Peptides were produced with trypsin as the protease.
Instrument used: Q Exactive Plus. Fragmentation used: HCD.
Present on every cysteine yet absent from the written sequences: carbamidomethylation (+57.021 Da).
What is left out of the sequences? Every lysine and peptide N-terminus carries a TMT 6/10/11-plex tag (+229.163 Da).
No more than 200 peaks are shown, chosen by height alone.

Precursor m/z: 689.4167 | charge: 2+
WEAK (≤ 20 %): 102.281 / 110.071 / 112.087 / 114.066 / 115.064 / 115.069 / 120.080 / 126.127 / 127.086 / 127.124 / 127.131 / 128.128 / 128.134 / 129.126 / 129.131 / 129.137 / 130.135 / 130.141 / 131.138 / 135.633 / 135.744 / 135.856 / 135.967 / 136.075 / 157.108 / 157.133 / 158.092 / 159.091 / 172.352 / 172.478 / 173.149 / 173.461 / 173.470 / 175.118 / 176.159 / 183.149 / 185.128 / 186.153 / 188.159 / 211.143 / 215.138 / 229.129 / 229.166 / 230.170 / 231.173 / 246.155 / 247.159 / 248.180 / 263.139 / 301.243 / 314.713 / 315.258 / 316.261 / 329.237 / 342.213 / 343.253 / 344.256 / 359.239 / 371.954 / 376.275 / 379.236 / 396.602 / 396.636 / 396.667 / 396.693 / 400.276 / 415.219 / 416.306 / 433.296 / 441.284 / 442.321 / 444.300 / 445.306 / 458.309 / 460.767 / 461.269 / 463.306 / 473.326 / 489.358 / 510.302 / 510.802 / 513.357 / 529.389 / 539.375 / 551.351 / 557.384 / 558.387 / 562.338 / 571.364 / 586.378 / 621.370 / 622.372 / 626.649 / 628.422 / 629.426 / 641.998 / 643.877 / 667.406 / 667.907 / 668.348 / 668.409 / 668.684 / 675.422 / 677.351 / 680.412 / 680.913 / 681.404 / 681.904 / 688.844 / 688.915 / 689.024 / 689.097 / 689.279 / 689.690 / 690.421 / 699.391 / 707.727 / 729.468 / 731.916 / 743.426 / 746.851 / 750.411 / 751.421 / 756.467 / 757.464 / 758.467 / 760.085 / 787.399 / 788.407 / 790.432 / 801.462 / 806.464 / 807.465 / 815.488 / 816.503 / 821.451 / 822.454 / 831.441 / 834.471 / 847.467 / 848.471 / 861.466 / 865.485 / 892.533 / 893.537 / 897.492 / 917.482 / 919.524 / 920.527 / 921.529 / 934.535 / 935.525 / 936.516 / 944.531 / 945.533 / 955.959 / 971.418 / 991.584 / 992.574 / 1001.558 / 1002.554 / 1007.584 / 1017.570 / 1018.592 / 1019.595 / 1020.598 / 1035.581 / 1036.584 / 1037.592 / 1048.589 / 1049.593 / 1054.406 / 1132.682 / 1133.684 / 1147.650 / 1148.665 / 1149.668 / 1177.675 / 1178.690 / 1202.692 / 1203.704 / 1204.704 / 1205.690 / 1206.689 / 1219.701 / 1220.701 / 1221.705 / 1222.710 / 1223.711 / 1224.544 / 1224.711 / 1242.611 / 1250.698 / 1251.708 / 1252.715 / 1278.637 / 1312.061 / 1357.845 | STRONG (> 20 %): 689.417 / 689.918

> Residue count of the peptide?
The peptide has 10 residues.

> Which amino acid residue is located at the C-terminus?
Arginine, i.e. R.

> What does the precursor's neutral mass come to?
It comes to 1376.819 Da, via (m/z − 1.00728) × 2.

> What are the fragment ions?
y(1) +R: 175.118
y(2) +A: 246.155
y(3) +I: 359.239
y(4) +V: 458.309
y(5) +Y: 621.370
y(6) +E: 750.411
y(7) +A: 821.451
y(8) +L: 934.535
y(9) +T: 1035.581
b(1) +I: 343.253
b(2) +T: 444.300
b(3) +L: 557.384
b(4) +A: 628.422
b(5) +E: 757.464
b(6) +Y: 920.527
b(7) +V: 1019.595
b(8) +I: 1132.682
y(1)-H2O: 157.108
y(1)-NH3: 158.092
y(2)-NH3: 229.129
y(3)-NH3: 342.213
y(4)-NH3: 441.284
y(9)-H2O: 1017.570
b(3)-H2O: 539.375
a(1): 315.258
a(2): 416.306
a(3): 529.389
a(5): 729.468
a(6): 892.533
precursor-H2O++: 680.412
precursor++: 689.417
int(LA-CO): 157.133
int(LA): 185.128
int(TL): 215.138
int(YV): 263.139
int(TLAE): 415.219
imm(R-NH3): 112.087
imm(Y): 136.075
cleaved tag: 230.170
reporter: 126.127
reporter: 127.124
reporter: 127.131
reporter: 128.128
reporter: 128.134
reporter: 129.126
reporter: 129.131
reporter: 129.137
reporter: 130.135
reporter: 130.141
reporter: 131.138
cleaved tag iso1: 231.173
y(2) iso1: 247.159
a(1) iso1: 316.261
b(1) iso1: 344.256
b(2) iso1: 445.306
b(3) iso1: 558.387
y(5) iso1: 622.372
b(4) iso1: 629.426
precursor-H2O++ iso1: 680.913
precursor++ iso1: 689.918
precursor++ iso2: 690.421
y(6) iso1: 751.421
b(5) iso1: 758.467
y(7) iso1: 822.454
a(6) iso1: 893.537
b(6) iso1: 921.529
b(7) iso1: 1020.598
y(9) iso1: 1036.584
y(9) iso2: 1037.592
b(8) iso1: 1133.684

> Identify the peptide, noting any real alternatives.
ITLAEYVIAR
How sure: secure
Next best: -

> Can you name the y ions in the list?
y1, y2, y3, y4, y5, y6, y7, y8 and y9.